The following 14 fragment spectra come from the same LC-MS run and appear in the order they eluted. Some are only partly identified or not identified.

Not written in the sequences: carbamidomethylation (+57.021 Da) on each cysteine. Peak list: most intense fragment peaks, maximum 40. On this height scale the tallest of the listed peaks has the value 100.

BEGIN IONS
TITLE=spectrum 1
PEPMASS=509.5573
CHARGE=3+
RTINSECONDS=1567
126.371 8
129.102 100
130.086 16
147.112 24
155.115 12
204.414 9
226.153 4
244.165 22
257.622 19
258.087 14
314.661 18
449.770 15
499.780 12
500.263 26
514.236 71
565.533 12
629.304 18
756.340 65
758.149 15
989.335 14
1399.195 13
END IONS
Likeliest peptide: AGRNDPCPCASGHK
Estimated confidence: 60%
Peaks accounted for: 129.102: y1-H2O+; 130.086: y1-NH3+; 147.112: y1+; 257.622: b5++; 514.236: b5+; 756.340: y7+

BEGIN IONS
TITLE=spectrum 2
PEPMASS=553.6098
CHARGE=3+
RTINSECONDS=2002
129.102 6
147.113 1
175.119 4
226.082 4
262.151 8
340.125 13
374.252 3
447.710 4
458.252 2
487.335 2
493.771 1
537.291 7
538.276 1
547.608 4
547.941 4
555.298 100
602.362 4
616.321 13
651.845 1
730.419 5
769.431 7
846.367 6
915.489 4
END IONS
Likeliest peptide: QNNAGTSAGQQDIARK
Estimated confidence: 99%
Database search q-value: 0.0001
Protein match: Mannose/glucose ABC transporter, glucose-binding periplasmic protein (gtsA, Q88P38)
Peaks accounted for: 129.102: y1-H2O+; 147.113: y1+; 226.082: b2-NH3+; 340.125: b3-NH3+; 374.252: y3+; 458.252: y8++; 487.335: y4+; 493.771: y9++; 537.291: y10++; 547.608: parent-H2O+++; 547.941: parent-NH3+++; 602.362: y5+; 616.321: y12++; 651.845: y13++; 730.419: y6+; 915.489: y8+

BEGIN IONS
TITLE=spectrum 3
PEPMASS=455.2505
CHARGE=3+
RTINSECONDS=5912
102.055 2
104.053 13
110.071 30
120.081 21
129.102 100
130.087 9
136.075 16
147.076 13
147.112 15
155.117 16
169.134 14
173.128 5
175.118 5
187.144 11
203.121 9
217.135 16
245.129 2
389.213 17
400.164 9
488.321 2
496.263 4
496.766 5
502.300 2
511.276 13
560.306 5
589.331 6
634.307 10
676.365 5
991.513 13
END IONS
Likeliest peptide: IMKPFASSLGNAK
Estimated confidence: 99%
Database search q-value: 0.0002
Protein match: Uncharacterized protein (PP_2277, Q88KL3)
Peaks accounted for: 104.053: imm. M; 120.081: imm. F; 129.102: y1-H2O+; 130.087: y1-NH3+; 147.112: y1+; 217.135: a2+; 245.129: b2+; 389.213: y4+; 496.263: y10++; 496.766: y10++ M+1; 502.300: y5+; 560.306: y11++; 589.331: y6+; 676.365: y7+; 991.513: y10+

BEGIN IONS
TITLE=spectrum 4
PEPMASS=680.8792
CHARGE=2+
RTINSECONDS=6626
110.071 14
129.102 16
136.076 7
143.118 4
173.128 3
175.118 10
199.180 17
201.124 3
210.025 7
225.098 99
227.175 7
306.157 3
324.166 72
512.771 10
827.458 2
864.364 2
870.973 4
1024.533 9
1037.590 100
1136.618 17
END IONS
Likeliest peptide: SHVPIFALSPHR
Estimated confidence: 90%
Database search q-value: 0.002
Protein match: Pyruvate kinase (pykA, Q88N54)
Peaks accounted for: 110.071: imm. H; 173.128: internal-LS-CO; 175.118: y1+; 201.124: internal-LS; 225.098: b2+; 306.157: b3-H2O+; 324.166: b3+; 827.458: y7+; 1037.590: y9+

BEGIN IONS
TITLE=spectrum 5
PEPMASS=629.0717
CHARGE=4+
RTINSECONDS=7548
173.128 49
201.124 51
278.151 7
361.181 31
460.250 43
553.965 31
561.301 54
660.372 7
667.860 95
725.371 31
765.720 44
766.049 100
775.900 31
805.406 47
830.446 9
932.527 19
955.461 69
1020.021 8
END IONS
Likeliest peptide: VTQFKTEETDGYRAVQVTVGER
Estimated confidence: 90%
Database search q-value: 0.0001
Protein match: Large ribosomal subunit protein uL3 (rplC, Q88QN5)
Peaks accounted for: 173.128: a2+; 201.124: b2+; 361.181: y3+; 460.250: y4+; 561.301: y5+; 660.372: y6+; 667.860: y12++; 725.371: y13++; 775.900: y14++; 805.406: y21+++; 955.461: y17++

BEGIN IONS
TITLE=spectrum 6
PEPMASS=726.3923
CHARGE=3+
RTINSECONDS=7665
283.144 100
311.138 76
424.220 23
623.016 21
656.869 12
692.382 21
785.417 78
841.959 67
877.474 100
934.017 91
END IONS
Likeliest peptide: FYLAIDAAHSHPIERPLAR
Estimated confidence: 90%
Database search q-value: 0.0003
Protein match: Retropepsin-like aspartic endopeptidase domain-containing protein (PP_2332, Q88KF8)
Peaks accounted for: 283.144: a2+; 311.138: b2+; 424.220: b3+; 623.016: y17+++; 656.869: y11++; 692.382: y12++; 785.417: y14++; 841.959: y15++; 877.474: y16++; 934.017: y17++

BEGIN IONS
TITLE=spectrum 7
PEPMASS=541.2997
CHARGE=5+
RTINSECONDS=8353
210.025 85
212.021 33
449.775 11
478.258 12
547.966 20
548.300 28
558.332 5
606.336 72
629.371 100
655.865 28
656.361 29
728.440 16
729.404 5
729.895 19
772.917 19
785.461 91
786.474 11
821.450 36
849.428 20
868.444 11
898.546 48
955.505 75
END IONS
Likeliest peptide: VINIHHSFLPSFVGAKPYHQAALR
Estimated confidence: 90%
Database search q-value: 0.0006
Protein match: Formyltetrahydrofolate deformylase (purU-II, Q88N49)
Peaks accounted for: 478.258: y8++; 547.966: y15+++; 548.300: y15+++ M+1; 558.332: y5+; 606.336: y11++; 655.865: y12++; 656.361: y12++ M+1; 729.404: y13++; 772.917: y14++; 821.450: y15++; 955.505: y8+

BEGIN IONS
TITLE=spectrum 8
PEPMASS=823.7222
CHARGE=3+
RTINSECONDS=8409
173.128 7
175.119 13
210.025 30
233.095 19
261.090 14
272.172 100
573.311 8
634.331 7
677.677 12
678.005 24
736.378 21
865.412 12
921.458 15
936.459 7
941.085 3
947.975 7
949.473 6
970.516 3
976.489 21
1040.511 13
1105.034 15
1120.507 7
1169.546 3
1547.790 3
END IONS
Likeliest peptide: MEEQGTGIRVEAMTAEYAQQAR
Estimated confidence: 90%
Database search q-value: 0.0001
Protein match: Ribosomal RNA small subunit methyltransferase J (rsmJ, Q88MQ7)
Peaks accounted for: 175.119: y1+; 233.095: a2+; 261.090: b2+; 573.311: y5+; 736.378: y6+; 865.412: y7+; 936.459: y8+; 947.975: y17++; 976.489: y18++; 1040.511: y19++; 1105.034: y20++; 1169.546: y21++

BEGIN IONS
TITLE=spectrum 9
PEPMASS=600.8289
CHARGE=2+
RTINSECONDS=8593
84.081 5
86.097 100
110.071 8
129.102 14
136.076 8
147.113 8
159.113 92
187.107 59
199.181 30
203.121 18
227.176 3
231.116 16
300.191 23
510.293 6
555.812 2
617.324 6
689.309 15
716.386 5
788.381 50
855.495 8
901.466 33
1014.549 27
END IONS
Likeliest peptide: SVIIYDSYIK
Estimated confidence: 50%
Not ruled out: SVIIYDSYLK (confidence 50%)
Peaks accounted for for the leading candidate: 84.081: imm. K-NH3; 86.097: imm. L/I; 129.102: y1-H2O+; 136.076: imm. Y; 147.113: y1+; 159.113: a2+; 187.107: b2+; 199.181: internal-II-CO; 227.176: internal-II; 300.191: b3+; 510.293: y4+; 788.381: y6+; 901.466: y7+; 1014.549: y8+

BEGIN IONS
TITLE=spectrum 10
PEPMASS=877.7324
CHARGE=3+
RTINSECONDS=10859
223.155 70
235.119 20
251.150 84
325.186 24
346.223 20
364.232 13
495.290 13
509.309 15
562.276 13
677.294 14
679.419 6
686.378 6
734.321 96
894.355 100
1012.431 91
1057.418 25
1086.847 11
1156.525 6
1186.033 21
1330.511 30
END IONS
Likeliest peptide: GLPGAVIALGDSSYGDTYCGGGEQMR
Estimated confidence: 65%
Not ruled out: GLPGAVLALGDSSYGDTYCGGGEQMR (confidence 25%)
Peaks accounted for for the leading candidate: 325.186: b4+; 495.290: b6+; 509.309: internal-PGAVIA; 677.294: y6+; 679.419: b8+; 734.321: y7+; 894.355: y8+; 1057.418: y9+; 1330.511: y12+

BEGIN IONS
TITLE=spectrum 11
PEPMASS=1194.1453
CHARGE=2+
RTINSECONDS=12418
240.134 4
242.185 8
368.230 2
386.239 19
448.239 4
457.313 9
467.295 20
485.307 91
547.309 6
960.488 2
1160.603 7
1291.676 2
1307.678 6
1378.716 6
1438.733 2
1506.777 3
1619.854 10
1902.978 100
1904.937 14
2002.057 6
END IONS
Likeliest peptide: GSLKVPADIQAFSLNALDVEATK
Estimated confidence: 90%
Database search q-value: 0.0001
Protein match: Saccharopine dehydrogenase (PP_2928, Q88IS1)
Peaks accounted for: 240.134: b3-H2O+; 242.185: internal-LK; 368.230: b4-H2O+; 386.239: b4+; 448.239: y4+; 457.313: a5+; 467.295: b5-H2O+; 485.307: b5+; 547.309: y5+; 960.488: y9+; 1160.603: y11+; 1307.678: y12+; 1378.716: y13+; 1506.777: y14+; 1619.854: y15+; 1902.978: y18+; 2002.057: y19+

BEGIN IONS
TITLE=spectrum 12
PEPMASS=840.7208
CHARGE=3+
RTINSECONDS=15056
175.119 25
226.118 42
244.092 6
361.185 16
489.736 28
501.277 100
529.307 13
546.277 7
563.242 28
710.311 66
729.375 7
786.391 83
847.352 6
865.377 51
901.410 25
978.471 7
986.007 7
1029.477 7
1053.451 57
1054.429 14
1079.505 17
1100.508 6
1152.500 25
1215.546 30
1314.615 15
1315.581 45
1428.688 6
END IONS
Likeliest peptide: EM(ox)ADLKYPQIYVDDLFSDADR
Estimated confidence: 75%
Not ruled out: EM(ox)ADLQYPQIYVDDLFSDADR (confidence 10%)
Peaks accounted for for the leading candidate: 175.119: y1+; 361.185: y3+; 563.242: y5+; 710.311: y6+; 1053.451: y9+; 1315.581: y11+

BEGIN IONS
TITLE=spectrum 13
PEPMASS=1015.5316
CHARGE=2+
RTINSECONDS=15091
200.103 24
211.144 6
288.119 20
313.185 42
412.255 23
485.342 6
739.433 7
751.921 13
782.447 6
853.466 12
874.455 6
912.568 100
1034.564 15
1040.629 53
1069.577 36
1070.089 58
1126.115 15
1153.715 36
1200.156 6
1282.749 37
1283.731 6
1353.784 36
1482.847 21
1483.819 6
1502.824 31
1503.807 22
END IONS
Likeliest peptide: TADLM(ox)EAEIQPLMGLLIR
Estimated confidence: 90%
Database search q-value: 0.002
Protein match: Bifunctional protein PutA (putA, Q88D80)
Peaks accounted for: 211.144: internal-PL; 288.119: b3+; 912.568: y8+; 1040.629: y9+; 1153.715: y10+; 1282.749: y11+; 1353.784: y12+; 1482.847: y13+

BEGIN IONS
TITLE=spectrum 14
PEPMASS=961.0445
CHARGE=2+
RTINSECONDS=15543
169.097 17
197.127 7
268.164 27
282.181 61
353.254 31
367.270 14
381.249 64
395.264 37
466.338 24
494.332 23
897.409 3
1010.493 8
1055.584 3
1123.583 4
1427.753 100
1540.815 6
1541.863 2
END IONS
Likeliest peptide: VPALIPFQTFFELLASK
Estimated confidence: 90%
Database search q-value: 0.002
Protein match: Phenylalanine-4-hydroxylase (phhA, Q88EH3)
Peaks accounted for: 169.097: internal-PA; 197.127: b2+; 268.164: b3+; 282.181: internal-PAL; 353.254: a4+; 381.249: b4+; 395.264: internal-PALI; 466.338: a5+; 494.332: b5+; 1427.753: y12+

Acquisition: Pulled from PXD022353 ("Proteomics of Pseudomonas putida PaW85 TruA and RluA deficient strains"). This one is from Pseudomonas putida KT2440. The sample: strain: PaW85 (KT2440 isogenic); material: whole cells; genotype: truA deletion; medium: M9 glucose + casamino acids; time: mid-log phase. Peptides were produced with trypsin as the protease. Note that the instrument was LTQ Orbitrap XL.